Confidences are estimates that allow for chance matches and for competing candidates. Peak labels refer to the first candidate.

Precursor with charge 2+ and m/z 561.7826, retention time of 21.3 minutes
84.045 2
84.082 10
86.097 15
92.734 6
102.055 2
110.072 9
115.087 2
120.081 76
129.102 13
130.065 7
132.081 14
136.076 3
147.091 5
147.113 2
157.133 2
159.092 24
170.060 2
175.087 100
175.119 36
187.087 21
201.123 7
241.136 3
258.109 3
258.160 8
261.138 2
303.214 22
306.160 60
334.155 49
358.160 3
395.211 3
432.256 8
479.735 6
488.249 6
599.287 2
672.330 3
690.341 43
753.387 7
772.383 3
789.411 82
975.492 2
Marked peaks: y1 +R at 175.119, y2 +K at 303.214, y3 +E at 432.256, y5 +EE at 690.341, y6 +V at 789.411, y6 2+ at 395.211, y7 +W at 975.492, y7 2+ at 488.249, b2 +FW at 334.155, y5-H2O at 672.330, y6-NH3 at 772.383, y7-NH3 2+ at 479.735, a2 at 306.160, VEE internal at 358.160, immonium E-H2O at 84.045, immonium K-NH3 at 84.082, immonium E at 102.055, immonium F at 120.081, immonium W at 159.092
Peptide candidates:
  FWVEEEKR (confident, 99%)
Mods: none
Theoretical neutral mass: 1121.5506 Da
Mass error: +0.1 ppm
Bonds covered: 6 of 7
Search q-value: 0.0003
Measured neutral mass: 1121.551 Da

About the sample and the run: Digestion: trypsin. Recorded on Q Exactive.